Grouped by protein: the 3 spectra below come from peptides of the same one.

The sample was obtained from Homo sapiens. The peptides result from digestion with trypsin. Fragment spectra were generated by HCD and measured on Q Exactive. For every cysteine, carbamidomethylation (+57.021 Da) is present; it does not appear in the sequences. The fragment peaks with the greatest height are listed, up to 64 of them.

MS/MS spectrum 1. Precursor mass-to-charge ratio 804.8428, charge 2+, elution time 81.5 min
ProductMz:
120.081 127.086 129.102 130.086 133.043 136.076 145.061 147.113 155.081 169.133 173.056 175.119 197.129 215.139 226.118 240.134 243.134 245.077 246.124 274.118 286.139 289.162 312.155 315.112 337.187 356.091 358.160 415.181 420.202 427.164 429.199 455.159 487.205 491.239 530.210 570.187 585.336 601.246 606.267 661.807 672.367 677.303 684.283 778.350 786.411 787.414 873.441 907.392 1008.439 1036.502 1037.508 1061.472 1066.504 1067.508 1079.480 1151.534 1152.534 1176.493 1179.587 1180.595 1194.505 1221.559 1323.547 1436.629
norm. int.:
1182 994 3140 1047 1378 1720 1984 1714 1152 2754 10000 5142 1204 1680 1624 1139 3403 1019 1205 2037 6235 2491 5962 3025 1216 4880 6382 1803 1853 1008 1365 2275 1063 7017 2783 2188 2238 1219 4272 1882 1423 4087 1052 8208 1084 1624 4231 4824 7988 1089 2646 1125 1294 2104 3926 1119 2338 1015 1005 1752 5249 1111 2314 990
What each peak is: {"175.12": "y1", "289.16": "y2", "420.20": "y3", "491.24": "y4", "606.27": "y5", "677.30": "y6", "778.35": "y7", "907.39": "y8", "1008.44": "y9", "1079.48": "y10", "1194.51": "y11", "1323.55": "y12", "1436.63": "y13", "173.06": "b1", "286.14": "b2", "415.18": "b3", "530.21": "b4", "601.25": "b5", "1061.47": "y10-H2O", "1176.49": "y11-H2O", "684.28": "b6-H2O", "145.06": "a1", "215.14": "int. LE-CO", "243.13": "int. LE", "245.08": "int. ED", "358.16": "int. LED", "429.20": "int. LEDA"}
First choice: [Carbamyl]-ELEDATETADAMNR [strong]

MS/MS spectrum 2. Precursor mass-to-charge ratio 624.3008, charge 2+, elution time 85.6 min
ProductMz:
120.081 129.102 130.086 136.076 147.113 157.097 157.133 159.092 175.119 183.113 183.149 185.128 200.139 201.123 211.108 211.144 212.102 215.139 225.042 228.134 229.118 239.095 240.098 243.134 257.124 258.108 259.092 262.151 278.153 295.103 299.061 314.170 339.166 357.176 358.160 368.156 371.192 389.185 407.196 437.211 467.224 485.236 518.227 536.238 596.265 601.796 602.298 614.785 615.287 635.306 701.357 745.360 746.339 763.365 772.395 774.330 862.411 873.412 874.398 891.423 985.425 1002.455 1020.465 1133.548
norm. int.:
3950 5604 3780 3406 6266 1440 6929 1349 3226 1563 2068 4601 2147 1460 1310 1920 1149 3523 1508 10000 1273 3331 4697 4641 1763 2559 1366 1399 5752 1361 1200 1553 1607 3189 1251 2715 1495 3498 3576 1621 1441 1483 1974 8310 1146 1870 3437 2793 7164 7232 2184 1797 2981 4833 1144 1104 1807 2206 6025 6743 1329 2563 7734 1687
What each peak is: {"147.11": "y1", "278.15": "y2", "407.20": "y3", "536.24": "y4", "635.31": "y5", "763.37": "y6", "891.42": "y7", "1020.47": "y8", "1133.55": "y9", "228.13": "b2", "357.18": "b3", "485.24": "b4", "129.10": "y1-H2O", "130.09": "y1-NH3", "389.19": "y3-H2O", "518.23": "y4-H2O", "745.36": "y6-H2O", "746.34": "y6-NH3", "873.41": "y7-H2O", "874.40": "y7-NH3", "437.21": "y7-H2O^2+", "1002.46": "y8-H2O", "339.17": "b3-H2O", "467.22": "b4-H2O", "596.27": "b5-NH3", "200.14": "a2", "201.12": "int. VE-CO", "211.11": "int. VE-H2O", "215.14": "int. LE-CO", "229.12": "int. VE", "240.10": "int. EQ-H2O", "243.13": "int. LE", "257.12": "int. QQ", "258.11": "int. EQ", "259.09": "int. EE", "358.16": "int. VEE", "371.19": "int. LEQ"}
First choice: [Carbamyl]-ALEQQVEEMK [strong]

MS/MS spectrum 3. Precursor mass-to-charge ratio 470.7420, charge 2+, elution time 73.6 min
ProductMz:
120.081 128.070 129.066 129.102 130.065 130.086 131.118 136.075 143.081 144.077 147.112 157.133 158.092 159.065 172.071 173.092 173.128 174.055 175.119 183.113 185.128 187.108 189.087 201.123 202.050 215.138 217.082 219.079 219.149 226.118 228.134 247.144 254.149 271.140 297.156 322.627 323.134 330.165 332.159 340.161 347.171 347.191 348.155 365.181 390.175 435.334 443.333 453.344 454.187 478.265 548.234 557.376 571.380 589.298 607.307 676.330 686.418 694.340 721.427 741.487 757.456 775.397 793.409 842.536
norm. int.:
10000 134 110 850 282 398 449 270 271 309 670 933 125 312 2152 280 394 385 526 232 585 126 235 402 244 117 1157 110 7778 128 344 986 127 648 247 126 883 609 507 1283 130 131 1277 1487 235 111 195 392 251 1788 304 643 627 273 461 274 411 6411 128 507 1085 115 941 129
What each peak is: {"147.11": "y1", "365.18": "y2", "478.27": "y3", "607.31": "y4", "694.34": "y5", "793.41": "y6", "247.14": "b2", "129.10": "y1-H2O", "130.09": "y1-NH3", "347.17": "y2-H2O", "348.16": "y2-NH3", "589.30": "y4-H2O", "676.33": "y5-H2O", "775.40": "y6-H2O", "219.15": "a2", "187.11": "int. VS", "189.09": "int. SE-CO", "217.08": "int. SE", "330.17": "int. SEL", "332.16": "int. LW[Dioxidation]", "548.23": "int. SELW[Dioxidation]", "120.08": "immonium F"}
First choice: FVSELW[Dioxidation]K [strong]

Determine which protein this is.
Myosin-9 (MYH9, P35579).